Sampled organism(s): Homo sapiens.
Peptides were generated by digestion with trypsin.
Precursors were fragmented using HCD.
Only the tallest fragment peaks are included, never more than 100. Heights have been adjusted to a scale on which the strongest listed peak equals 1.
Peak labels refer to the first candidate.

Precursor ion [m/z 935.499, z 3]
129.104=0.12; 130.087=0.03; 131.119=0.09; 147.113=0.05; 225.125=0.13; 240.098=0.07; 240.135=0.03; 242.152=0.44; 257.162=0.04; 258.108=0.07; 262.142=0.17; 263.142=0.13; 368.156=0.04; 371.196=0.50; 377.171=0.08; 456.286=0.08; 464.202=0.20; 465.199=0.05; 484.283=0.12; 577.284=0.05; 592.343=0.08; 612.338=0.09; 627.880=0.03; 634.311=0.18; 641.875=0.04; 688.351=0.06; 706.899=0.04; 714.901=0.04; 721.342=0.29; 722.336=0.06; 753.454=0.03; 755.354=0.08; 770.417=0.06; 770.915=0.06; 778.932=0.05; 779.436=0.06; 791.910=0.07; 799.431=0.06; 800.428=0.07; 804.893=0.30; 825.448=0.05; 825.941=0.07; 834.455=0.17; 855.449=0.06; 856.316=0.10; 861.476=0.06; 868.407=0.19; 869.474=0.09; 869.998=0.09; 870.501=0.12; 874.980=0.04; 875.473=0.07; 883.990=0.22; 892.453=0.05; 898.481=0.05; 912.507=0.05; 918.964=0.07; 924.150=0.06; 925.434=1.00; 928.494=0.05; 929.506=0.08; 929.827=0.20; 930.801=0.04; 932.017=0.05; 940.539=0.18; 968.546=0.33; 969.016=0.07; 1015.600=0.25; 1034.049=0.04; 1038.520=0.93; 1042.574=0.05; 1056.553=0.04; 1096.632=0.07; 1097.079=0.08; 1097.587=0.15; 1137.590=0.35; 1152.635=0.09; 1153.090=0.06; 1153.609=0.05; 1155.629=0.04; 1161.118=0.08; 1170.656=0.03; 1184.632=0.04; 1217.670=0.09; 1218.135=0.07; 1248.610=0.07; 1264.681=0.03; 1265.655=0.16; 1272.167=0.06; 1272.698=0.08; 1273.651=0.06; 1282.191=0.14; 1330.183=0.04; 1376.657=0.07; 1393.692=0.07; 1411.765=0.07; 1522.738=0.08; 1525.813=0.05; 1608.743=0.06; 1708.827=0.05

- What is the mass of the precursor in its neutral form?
  Neutral mass = 3 × (m/z − 1.00728) = 2803.475 Da.

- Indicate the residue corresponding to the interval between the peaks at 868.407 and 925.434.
  Here the gap is 57.027, a match for glycine (G) with its residue mass of 57.021.

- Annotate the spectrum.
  [(147.113, "y(1)"), (262.142, "y(2)"), (377.171, "y(3)"), (464.202, "y(4)"), (577.284, "y(5)"), (634.311, "y(6)"), (721.342, "y(7)"), (868.407, "y(8)"), (925.434, "y(9)"), (1038.520, "y(10)"), (1137.590, "y(11)"), (1265.655, "y(12)"), (1393.692, "y(13)"), (1522.738, "y(14)"), (1708.827, "y(16)"), (918.964, "y(17)^2"), (1097.079, "y(20)^2"), (1161.118, "y(21)^2"), (1282.191, "y(23)^2"), (242.152, "b(2)"), (371.196, "b(3)"), (484.283, "b(4)"), (612.338, "b(5)"), (869.474, "b(7)"), (968.546, "b(8)"), (1096.632, "b(9)"), (592.343, "b(10)^2"), (641.875, "b(11)^2"), (1411.765, "b(12)"), (770.417, "b(13)^2"), (834.455, "b(14)^2"), (883.990, "b(15)^2"), (940.539, "b(16)^2"), (1042.574, "b(18)^2"), (1272.167, "b(23)^2"), (129.104, "y(1)-18"), (130.087, "y(1)-17"), (1248.610, "y(12)-17"), (1376.657, "y(13)-17"), (688.351, "y(13)-18^2"), (1273.651, "y(23)-17^2"), (225.125, "b(2)-17"), (825.448, "b(14)-18^2"), (825.941, "b(14)-17^2"), (874.980, "b(15)-18^2"), (875.473, "b(15)-17^2"), (932.017, "b(16)-17^2"), (1034.049, "b(18)-17^2"), (456.286, "a(4)"), (929.506, "precursor-18^3"), (929.827, "precursor-17^3"), (240.098, "int. QE-18"), (257.162, "int. QK"), (258.108, "int. QE"), (770.915, "b(13)^2 M+1"), (1097.587, "y(20)^2 M+1")]

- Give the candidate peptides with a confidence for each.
  LQEIQKEVKSVEQQVIGFSGLSDDK (very high)

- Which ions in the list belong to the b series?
  b2, b3, b4, b5, b7, b8, b9, b10, b11, b12, b13, b14, b15, b16, b18 and b23.

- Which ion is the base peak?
  The signal at m/z 925.434 corresponds to y(9), namely the last 9 residues (GFSGLSDDK), charge 1+.

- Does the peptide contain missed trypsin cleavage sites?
  2 found, after K6 and K9.